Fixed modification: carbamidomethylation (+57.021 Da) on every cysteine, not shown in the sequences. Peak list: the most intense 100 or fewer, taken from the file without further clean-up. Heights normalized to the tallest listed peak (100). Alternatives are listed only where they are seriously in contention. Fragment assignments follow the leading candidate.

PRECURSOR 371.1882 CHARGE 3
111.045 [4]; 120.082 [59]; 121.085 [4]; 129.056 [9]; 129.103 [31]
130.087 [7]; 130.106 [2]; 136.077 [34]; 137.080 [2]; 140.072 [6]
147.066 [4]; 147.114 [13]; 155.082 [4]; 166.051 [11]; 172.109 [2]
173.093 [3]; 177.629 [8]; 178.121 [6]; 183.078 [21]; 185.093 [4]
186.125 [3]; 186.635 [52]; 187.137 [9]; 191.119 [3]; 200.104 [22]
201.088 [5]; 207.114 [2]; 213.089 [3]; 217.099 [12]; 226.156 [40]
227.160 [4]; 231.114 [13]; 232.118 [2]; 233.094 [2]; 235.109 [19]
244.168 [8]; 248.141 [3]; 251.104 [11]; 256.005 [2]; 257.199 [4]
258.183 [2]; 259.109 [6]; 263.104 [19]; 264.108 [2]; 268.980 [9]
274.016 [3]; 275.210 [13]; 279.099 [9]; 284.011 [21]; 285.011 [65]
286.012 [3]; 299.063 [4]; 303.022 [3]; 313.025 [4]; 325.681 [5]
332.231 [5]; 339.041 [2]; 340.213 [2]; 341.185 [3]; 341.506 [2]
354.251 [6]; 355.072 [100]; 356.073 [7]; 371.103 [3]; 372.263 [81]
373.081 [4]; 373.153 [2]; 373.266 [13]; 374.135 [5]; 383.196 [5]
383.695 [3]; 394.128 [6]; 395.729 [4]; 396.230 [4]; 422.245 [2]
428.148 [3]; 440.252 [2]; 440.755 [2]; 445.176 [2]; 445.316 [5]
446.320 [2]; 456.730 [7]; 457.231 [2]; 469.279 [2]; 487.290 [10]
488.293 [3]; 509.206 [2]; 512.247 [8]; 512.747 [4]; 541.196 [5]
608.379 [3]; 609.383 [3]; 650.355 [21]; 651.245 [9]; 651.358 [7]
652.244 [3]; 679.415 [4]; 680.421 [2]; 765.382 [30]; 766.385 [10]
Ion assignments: 120.082 -> immonium F | 121.085 -> immonium F isotope | 129.103 -> y1-H2O | 130.087 -> y1-NH3 | 130.106 -> y1-H2O isotope | 136.077 -> immonium Y | 137.080 -> immonium Y isotope | 147.114 -> y1 | 172.109 -> a2 | 178.121 -> y3-NH3++ | 183.078 -> b2-NH3 | 186.635 -> y3++ | 187.137 -> y3++ isotope | 200.104 -> b2 | 257.199 -> y2-H2O | 258.183 -> y2-NH3 | 275.210 -> y2 | 325.681 -> y5++ | 341.185 -> DPK internal | 354.251 -> y3-H2O | 383.196 -> y6++ | 383.695 -> y6++ isotope | 394.128 -> DYD internal | 445.176 -> b4-NH3 | 456.730 -> y7++ | 457.231 -> y7++ isotope | 469.279 -> y4-H2O | 487.290 -> y4 | 488.293 -> y4 isotope | 512.247 -> y8-NH3++ | 512.747 -> y8-NH3++ isotope | 541.196 -> FDYD internal | 650.355 -> y5 | 651.358 -> y5 isotope | 765.382 -> y6 | 766.385 -> y6 isotope
What it could be:
#1 AQFDYDPKK	near certain
Formula: C51H74N12O16; Theoretical neutral mass: 1110.5346 Da; Share of listed intensity explained: 41%; Bonds covered: 7 of 8; Source protein: 55 kDa erythrocyte membrane protein (MPP1, Q00013); Protein's organism: Homo sapiens; Neutral mass: 1110.543 Da

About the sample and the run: The analysed material came from Homo sapiens. The peptides come from proteins digested with trypsin. Fragmentation: HCD.